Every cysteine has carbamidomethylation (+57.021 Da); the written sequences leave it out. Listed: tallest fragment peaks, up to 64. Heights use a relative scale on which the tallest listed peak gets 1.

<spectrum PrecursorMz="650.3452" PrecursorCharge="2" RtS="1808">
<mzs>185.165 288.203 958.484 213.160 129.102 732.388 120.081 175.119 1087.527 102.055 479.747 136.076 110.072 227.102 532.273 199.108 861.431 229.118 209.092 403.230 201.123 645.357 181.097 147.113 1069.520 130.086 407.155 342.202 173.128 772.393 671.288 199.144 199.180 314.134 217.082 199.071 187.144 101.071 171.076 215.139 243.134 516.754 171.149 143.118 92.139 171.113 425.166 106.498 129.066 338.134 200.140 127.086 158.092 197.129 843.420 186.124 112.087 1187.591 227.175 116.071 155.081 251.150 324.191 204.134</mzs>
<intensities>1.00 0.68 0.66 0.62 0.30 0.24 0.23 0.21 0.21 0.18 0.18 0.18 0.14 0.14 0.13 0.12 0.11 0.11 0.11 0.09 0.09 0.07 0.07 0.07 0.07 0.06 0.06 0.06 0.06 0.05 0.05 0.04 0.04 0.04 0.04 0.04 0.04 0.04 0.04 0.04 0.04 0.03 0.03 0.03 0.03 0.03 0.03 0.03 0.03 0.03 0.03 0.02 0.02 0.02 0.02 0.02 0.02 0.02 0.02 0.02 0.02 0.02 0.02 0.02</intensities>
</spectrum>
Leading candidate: IVEPESLEDIR
Est. probability: 99%
PTMs: none | Calculated monoisotopic mass: 1298.6718 Da | Error: +3.1 ppm | Explained intensity: 75% | Bond coverage: 9 of 10 | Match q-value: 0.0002 | Order taken from the database: I1-V2
Assignments:
immonium E: 102.055
immonium R-NH3: 112.087
y1-NH3: 158.092
int. SL-CO: 173.128
y1: 175.119
a2: 185.165
int. ES-H2O: 199.071
int. EP-CO: 199.108
int. SL: 201.123
int. EP-H2O: 209.092
b2: 213.160
int. LE-CO: 215.139
int. ES: 217.082
int. EP: 227.102
int. VE: 229.118
int. LE: 243.134
y2: 288.203
int. PES: 314.134
b3-H2O: 324.191
b3: 342.202
y3: 403.230
y8++: 479.747
y4: 532.273
y5: 645.357
int. PESLED: 671.288
y6: 732.388
y7-H2O: 843.420
y7: 861.431
y8: 958.484
y9-H2O: 1069.520
y9: 1087.527

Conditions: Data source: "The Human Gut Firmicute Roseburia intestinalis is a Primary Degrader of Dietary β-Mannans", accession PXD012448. Species sampled: Roseburia intestinalis L1-82. Mid-exponential cultures; bead-beating lysis, TCA precipitation, SDS-PAGE cut into five slices, in-gel tryptic digestion, C18 ZipTip desalting; nanoLC-MS/MS on Q Exactive; MaxQuant label-free quantification. Enzymatic digestion was performed using trypsin. Spectra were recorded on Q Exactive using HCD fragmentation.